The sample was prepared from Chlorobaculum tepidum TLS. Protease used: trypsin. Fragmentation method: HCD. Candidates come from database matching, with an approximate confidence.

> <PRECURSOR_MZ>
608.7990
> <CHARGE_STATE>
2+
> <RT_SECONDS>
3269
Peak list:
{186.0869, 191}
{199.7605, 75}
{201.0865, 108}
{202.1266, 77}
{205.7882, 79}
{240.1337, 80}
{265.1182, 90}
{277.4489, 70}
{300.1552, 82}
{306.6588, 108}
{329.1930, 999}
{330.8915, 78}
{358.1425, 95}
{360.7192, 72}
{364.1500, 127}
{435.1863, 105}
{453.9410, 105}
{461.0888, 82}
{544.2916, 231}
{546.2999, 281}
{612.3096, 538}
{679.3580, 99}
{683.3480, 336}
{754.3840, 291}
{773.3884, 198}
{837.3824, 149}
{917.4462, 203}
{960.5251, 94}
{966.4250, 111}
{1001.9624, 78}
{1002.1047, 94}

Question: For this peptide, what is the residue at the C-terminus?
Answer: R (arginine).

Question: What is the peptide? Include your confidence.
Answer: VAEYAAPADPGR 0.99

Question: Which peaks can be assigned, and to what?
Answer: 329.19 = y3, 612.31 = y6, 306.66 = y6++, 683.35 = y7, 754.38 = y8, 917.45 = y9, 300.16 = b3, 773.39 = b8, 201.09 = internal AE, 240.13 = internal AAP, 364.15 = internal AEY, 435.19 = internal AEYA

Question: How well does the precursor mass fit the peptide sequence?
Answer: The expected m/z is 608.8015, making the error -4.1 ppm.

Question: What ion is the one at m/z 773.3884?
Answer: For m/z 773.3884, the assignment is b8: the first 8 residues (VAEYAAPA), charge 1+.